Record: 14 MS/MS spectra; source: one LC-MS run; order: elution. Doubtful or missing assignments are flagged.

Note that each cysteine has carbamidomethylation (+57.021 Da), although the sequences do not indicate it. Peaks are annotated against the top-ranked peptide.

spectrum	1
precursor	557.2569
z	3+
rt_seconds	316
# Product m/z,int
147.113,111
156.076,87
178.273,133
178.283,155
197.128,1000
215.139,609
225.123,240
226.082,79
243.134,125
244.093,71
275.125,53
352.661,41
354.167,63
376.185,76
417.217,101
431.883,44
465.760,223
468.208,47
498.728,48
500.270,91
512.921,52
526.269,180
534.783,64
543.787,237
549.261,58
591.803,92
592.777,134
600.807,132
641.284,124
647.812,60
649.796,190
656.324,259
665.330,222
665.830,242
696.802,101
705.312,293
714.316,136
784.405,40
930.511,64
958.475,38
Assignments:
ion	m/z
y1	147.113
a2	215.139
b2-H2O	225.123
internal EN-H2O	226.082
b2	243.134
internal EN	244.093
b3-H2O	354.167
y8²⁺	465.760
b4-H2O	468.208
y9-H3PO4²⁺	500.270
y10-H3PO4²⁺	543.787
y9²⁺	549.261
y10²⁺	592.777
y11-H3PO4²⁺	600.807
y11-NH3²⁺	641.284
y11²⁺	649.796
y12-H3PO4²⁺	665.330
y12-H3PO4²⁺+i	665.830
y12-H2O²⁺	705.312
y12²⁺	714.316
y8	930.511
Possible sequences:
* EIENSS[+79.9663]PNRNSSKK	fairly high
Error: +1.2 ppm; Backbone bonds with an ion: 6 of 13; Organism: Homo sapiens; Precursor neutral mass: 1668.749 Da; Order taken from the database: E1-I2, P7-K13

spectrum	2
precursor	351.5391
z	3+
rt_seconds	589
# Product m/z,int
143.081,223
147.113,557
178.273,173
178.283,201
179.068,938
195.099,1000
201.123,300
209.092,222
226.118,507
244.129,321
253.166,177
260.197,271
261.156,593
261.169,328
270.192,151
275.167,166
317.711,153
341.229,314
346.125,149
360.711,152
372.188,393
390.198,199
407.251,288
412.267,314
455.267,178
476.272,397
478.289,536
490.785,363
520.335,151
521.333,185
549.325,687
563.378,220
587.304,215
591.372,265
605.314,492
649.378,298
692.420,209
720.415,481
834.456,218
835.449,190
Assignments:
ion	m/z
b2	143.081
y1	147.113
y2-NH3	244.129
y2	261.156
b5²⁺	275.167
internal ALR	341.229
y3-H2O	372.188
y3	390.198
internal LRH	407.251
b4	412.267
y7²⁺	455.267
internal ALRH	478.289
y8²⁺	490.785
internal LRHI	520.335
a5	521.333
b5	549.325
Possible sequences:
* AALRHIENK as its M+1 isotope	high
Backbone bonds with an ion: 7 of 8; Precursor neutral mass: 1051.595 Da (M+1 peak); Order taken from the database: L3-R4

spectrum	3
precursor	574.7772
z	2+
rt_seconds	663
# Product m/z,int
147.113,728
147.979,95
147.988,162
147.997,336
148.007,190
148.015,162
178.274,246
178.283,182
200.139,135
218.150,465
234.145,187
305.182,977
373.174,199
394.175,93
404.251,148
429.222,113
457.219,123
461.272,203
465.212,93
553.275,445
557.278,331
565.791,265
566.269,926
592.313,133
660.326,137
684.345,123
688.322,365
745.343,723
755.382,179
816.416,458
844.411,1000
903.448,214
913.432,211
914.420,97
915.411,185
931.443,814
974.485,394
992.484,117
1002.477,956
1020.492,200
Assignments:
ion	m/z
y1	147.113
y2	234.145
y3	394.175
y4	465.212
parent-NH3²⁺	566.269
b6	684.345
b7	755.382
b8	915.411
Possible sequences:
* [+43.0058]-GQERAVACSK	very low
Precursor neutral mass: 1147.540 Da

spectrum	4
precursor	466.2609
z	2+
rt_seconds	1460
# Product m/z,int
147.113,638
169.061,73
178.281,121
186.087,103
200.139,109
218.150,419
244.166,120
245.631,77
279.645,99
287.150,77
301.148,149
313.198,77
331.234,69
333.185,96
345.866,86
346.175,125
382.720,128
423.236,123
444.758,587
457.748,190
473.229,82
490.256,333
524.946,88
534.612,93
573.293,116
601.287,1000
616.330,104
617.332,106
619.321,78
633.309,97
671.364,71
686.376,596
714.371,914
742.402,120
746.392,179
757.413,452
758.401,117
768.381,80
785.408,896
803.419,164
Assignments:
ion	m/z
y1	147.113
y2-H2O	200.139
y2	218.150
b4²⁺	301.148
b2	313.198
y3	331.234
parent-NH3²⁺	457.748
b3	473.229
a4	573.293
b4	601.287
y5	619.321
a5	686.376
b5	714.371
a6	757.413
y6-NH3	758.401
b6-NH3	768.381
b6	785.408
Possible sequences:
* [+43.0058]-LRCQLAK	fairly high
Error: +0.3 ppm; Backbone bonds with an ion: 5 of 6; Organism: Homo sapiens; Precursor neutral mass: 930.507 Da; Order taken from the database: L1-R2

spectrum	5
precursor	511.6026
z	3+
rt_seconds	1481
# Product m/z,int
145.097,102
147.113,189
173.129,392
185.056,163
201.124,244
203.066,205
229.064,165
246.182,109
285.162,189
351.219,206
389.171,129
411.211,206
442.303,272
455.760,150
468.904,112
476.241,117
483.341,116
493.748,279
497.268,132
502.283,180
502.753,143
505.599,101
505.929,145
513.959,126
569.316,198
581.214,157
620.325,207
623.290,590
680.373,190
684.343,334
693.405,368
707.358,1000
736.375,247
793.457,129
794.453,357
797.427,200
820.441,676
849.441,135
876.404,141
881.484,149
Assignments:
ion	m/z
y1	147.113
y4²⁺	285.162
b3	411.211
y7²⁺	455.760
parent-H2O³⁺	505.599
parent-NH3³⁺	505.929
y4	569.316
b5	623.290
y5	684.343
b6	736.375
y6	797.427
Possible sequences:
* [+43.0058]-RPNPDILDHERK	fairly high
Error: +0.3 ppm; Backbone bonds with an ion: 6 of 11; Precursor neutral mass: 1531.786 Da; Order taken from the database: R1-N3, P4-D5, H9-R11

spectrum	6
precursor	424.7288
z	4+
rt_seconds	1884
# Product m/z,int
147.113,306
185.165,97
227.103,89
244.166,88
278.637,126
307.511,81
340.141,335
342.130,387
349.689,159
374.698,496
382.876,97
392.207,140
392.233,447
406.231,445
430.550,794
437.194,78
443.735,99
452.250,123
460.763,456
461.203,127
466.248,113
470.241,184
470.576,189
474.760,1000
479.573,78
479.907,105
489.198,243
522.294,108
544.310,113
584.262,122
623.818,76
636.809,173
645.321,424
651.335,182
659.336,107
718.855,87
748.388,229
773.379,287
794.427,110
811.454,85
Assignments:
ion	m/z
y1	147.113
internal PE	227.103
internal PED	342.130
b6²⁺	349.689
y6²⁺	374.698
b10³⁺	392.207
b7²⁺	406.231
b11³⁺	430.550
b8-NH3²⁺	466.248
b8²⁺	474.760
b12³⁺	479.573
b12³⁺+i	479.907
internal PEDF	489.198
y4	522.294
b11-NH3²⁺	636.809
b11²⁺	645.321
y5	651.335
b12²⁺	718.855
y6	748.388
b7-NH3	794.427
b7	811.454
Possible sequences:
* [+43.0058]-RRPTSGLHPEDFIK	very low
Precursor neutral mass: 1694.886 Da

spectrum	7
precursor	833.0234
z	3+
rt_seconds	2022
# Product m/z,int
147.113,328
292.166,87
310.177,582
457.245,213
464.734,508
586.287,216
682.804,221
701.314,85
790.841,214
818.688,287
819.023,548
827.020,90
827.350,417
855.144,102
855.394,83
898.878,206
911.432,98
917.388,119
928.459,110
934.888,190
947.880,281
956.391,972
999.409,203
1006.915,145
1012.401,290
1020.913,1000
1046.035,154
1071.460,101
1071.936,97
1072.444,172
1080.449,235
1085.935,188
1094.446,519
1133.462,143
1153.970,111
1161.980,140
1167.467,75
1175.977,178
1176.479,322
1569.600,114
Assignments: nothing assigned
Possible sequences: no confident match
Precursor neutral mass: 2496.048 Da

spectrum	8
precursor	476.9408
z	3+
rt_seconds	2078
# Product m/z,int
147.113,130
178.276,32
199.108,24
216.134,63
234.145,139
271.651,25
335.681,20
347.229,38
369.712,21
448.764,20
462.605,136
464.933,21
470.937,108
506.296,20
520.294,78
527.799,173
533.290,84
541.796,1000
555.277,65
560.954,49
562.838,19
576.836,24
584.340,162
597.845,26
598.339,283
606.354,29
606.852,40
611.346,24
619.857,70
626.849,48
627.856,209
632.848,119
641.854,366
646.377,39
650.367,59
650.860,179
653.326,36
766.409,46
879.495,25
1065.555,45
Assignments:
ion	m/z
y1	147.113
y2-H2O	216.134
y2	234.145
b3²⁺	271.651
b4²⁺	335.681
y3	347.229
b6²⁺	448.764
parent-H2O³⁺	470.937
y5	533.290
b8²⁺	541.796
b9²⁺	598.339
b10-H2O²⁺	632.848
b10²⁺	641.854
y6	646.377
b4-NH3	653.326
b5-NH3	766.409
b6-NH3	879.495
b8-NH3	1065.555
Possible sequences:
* [+43.0058]-WRRQIIGEISK	medium
Precursor neutral mass: 1427.801 Da

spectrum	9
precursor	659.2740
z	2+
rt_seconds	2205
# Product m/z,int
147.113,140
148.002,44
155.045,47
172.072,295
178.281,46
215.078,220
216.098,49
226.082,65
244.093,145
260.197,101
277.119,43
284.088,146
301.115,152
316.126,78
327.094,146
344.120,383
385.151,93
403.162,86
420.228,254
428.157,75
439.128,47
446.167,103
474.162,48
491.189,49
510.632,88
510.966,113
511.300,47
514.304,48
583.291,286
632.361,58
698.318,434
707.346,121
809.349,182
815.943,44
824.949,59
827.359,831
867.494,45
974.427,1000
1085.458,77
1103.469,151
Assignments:
ion	m/z
y1	147.113
b2	215.078
internal NE-CO	216.098
internal NE-H2O	226.082
internal NE	244.093
y2	260.197
internal EF	277.119
a3	316.126
b3-NH3	327.094
b3	344.120
y3	420.228
internal DYC	439.128
b4-NH3	474.162
b4	491.189
y4	583.291
y5	698.318
y6-H2O	809.349
y6	827.359
y7	974.427
y8-H2O	1085.458
y8	1103.469
Possible sequences:
* [+43.0058]-GNEFEDYCLK	fairly high
Error: -0.7 ppm; Backbone bonds with an ion: 8 of 9; Precursor neutral mass: 1316.533 Da; Order taken from the database: G1-N2

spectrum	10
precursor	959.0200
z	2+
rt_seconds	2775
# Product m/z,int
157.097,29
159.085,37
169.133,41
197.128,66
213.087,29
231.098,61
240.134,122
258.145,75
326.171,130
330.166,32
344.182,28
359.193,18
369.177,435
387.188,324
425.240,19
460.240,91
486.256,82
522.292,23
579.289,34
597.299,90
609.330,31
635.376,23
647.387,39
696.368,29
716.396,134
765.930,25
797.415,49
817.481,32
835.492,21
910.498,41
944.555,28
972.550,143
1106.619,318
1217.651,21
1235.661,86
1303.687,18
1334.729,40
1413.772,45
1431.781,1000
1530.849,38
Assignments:
ion	m/z
b1	157.097
internal VP-CO	169.133
internal VP	197.128
internal TE-H2O	213.087
internal TE	231.098
b2-H2O	240.134
b2	258.145
internal EVP	326.171
internal TEV	330.166
a3	359.193
b3-H2O	369.177
b3	387.188
internal EVPV	425.240
y4	460.240
b4	486.256
internal PVEPV	522.292
y5-H2O	579.289
y5	597.299
y11-H2O²⁺	609.330
internal PVEPVL	635.376
internal PVLTVH	647.387
y6	696.368
y13²⁺	716.396
y14²⁺	765.930
y7	797.415
y8	910.498
y10	1106.619
y11-H2O	1217.651
y11	1235.661
y12	1334.729
y13-H2O	1413.772
y13	1431.781
y14	1530.849
Possible sequences:
* [+43.0058]-LTEVPVEPVLTVHPESK	fairly high
Error: -0.0 ppm; Backbone bonds with an ion: 12 of 16; Organism: Homo sapiens; Precursor neutral mass: 1916.025 Da; Order taken from the database: P8-V9, P14-K17

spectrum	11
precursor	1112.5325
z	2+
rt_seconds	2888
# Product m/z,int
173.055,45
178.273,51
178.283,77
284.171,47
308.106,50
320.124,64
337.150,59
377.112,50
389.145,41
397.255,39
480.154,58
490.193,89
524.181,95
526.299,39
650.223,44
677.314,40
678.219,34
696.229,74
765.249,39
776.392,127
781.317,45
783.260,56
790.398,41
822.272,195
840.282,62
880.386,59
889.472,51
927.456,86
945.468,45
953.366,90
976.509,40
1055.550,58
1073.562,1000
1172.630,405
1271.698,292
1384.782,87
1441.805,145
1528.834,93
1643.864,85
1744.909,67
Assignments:
ion	m/z
b1	173.055
y2	284.171
internal FC	308.106
b2	320.124
internal CTD	377.112
y3	397.255
b3	480.154
internal FCTD	524.181
y4	526.299
internal PSISYE	677.314
b5-H2O	678.219
b5	696.229
b6-H2O	765.249
y6	776.392
b6	783.260
b7-H2O	822.272
b7	840.282
y7	889.472
b8	953.366
y8	976.509
y9-H2O	1055.550
y9	1073.562
y10	1172.630
y11	1271.698
y12	1384.782
y13	1441.805
y14	1528.834
y15	1643.864
y16	1744.909
Possible sequences:
* [+43.0058]-EFCTDSGLVVPSISYELHK	fairly high
Error: -0.6 ppm; Backbone bonds with an ion: 16 of 18; Organism: Homo sapiens; Precursor neutral mass: 2223.050 Da; Order taken from the database: S14-Y15, H18-K19

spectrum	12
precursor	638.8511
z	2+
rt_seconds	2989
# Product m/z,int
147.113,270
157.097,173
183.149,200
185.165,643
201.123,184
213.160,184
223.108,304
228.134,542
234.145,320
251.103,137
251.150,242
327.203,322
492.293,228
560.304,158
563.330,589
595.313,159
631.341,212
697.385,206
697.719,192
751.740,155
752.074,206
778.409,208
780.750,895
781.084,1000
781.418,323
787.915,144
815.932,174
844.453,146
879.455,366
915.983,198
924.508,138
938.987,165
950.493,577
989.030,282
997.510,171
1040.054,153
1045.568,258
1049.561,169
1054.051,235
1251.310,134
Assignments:
ion	m/z
y1	147.113
b1	157.097
b2	228.134
b3	327.203
y5	560.304
y6	631.341
y7	778.409
y8	879.455
y9	950.493
y10	1049.561
Possible sequences:
* [+43.0058]-LAVATFAGIENK	fairly high
Error: +4.2 ppm; Backbone bonds with an ion: 8 of 11; Precursor neutral mass: 1275.688 Da; Order taken from the database: G8-N11

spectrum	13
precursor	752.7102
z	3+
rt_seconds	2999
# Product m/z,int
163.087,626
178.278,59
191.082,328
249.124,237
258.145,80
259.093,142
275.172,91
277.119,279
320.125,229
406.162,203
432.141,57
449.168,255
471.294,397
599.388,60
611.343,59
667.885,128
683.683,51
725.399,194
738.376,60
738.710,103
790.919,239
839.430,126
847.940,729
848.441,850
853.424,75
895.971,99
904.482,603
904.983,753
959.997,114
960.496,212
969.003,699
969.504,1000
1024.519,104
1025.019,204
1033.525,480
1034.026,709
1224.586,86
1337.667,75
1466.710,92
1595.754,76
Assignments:
ion	m/z
a1	163.087
b1	191.082
y2-NH3	258.145
internal EE	259.093
y2	275.172
b2	320.125
b3	449.168
y4	471.294
y5	599.388
y10²⁺	611.343
y11²⁺	667.885
y12²⁺	725.399
y13²⁺	790.919
y14-NH3²⁺	839.430
y14²⁺	847.940
y14²⁺+i	848.441
y15-NH3²⁺	895.971
y15²⁺	904.482
y15²⁺+i	904.983
y16-H2O²⁺	959.997
y16-NH3²⁺	960.496
y16²⁺	969.003
y16²⁺+i	969.504
y17-H2O²⁺	1024.519
y17-NH3²⁺	1025.019
y17²⁺	1033.525
y17²⁺+i	1034.026
Possible sequences:
* [+43.0058]-FEELNMDLFRSTMKPVQK	medium
Precursor neutral mass: 2255.109 Da

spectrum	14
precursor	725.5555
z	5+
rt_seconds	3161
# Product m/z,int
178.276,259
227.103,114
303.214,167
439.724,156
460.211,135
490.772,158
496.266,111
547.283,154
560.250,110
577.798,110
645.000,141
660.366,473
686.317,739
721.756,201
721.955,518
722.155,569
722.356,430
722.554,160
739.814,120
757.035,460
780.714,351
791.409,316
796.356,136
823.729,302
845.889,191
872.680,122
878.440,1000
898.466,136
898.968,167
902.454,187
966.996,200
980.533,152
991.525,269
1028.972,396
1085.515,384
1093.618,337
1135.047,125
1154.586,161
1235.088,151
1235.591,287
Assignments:
ion	m/z
y2	303.214
y7²⁺	439.724
b8²⁺	460.211
y8²⁺	496.266
y4	547.283
b10²⁺	560.250
y9²⁺	577.798
y17³⁺	645.000
y5	660.366
b19³⁺	686.317
parent-H2O⁵⁺	721.756
parent-NH3⁵⁺	721.955
parent-NH3⁵⁺+i	722.155
parent-NH3⁵⁺+2i	722.356
parent-NH3⁵⁺+3i	722.554
b13²⁺	739.814
b21³⁺	757.035
b22³⁺	780.714
y6	791.409
b14²⁺	796.356
b23³⁺	823.729
b15²⁺	845.889
y7	878.440
y16²⁺	898.466
y16²⁺+i	898.968
y17²⁺	966.996
y8	991.525
b19²⁺	1028.972
b20²⁺	1085.515
b21²⁺	1135.047
y9	1154.586
b23²⁺	1235.088
b23²⁺+i	1235.591
Possible sequences:
* HSERSNHAEAAQCLVHSAALVAEYLSMLEDRK as its M+1 isotope	high
Backbone bonds with an ion: 17 of 31; Precursor neutral mass: 3622.741 Da (M+1 peak); Order taken from the database: H1-A8, E9-A10, A11-C13, S17-A19, E29-D30, R31-K32

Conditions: Species listed for the study: Homo sapiens and Mus musculus. Recorded for this sample: genotype: JMJD5 catalytically dead mutant. The proteins were cleaved with trypsin. Which instrument and fragmentation? Orbitrap Fusion Lumos and HCD.